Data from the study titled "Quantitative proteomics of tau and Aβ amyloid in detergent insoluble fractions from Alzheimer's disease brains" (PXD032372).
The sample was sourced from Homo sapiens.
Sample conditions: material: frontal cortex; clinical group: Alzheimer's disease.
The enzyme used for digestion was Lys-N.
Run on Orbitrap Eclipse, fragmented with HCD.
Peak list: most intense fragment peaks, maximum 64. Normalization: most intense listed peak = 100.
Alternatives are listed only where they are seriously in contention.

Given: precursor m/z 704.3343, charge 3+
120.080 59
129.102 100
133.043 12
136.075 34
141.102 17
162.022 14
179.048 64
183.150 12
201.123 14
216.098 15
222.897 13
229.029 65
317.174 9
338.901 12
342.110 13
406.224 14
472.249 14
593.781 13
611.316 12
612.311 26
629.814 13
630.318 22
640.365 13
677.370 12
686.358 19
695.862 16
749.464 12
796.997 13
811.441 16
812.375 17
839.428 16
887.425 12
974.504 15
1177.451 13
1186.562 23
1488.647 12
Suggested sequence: KIVHAFDMEDLGDKAVYC[+57.0215] 0.90
Chemical formula: C93H143N23O29S2
Calculated mass: 2109.9863 Da
Mass error: -2.5 ppm
Share of listed intensity explained: 29%
Cleavages seen: 4 of 17
Protein: CDGSH iron-sulfur domain-containing protein 1 (CISD1, Q9NZ45)
Residues: 55-72
Taxon: Homo sapiens
Cleavage: one end was not made by the enzyme
Assignments: 179.048 is y1, 120.080 is immonium F, 136.075 is immonium Y, 811.441 is b7, 406.224 is b7²⁺, 342.110 is y2, 593.781 is b10²⁺, 133.043 is immonium C(cam)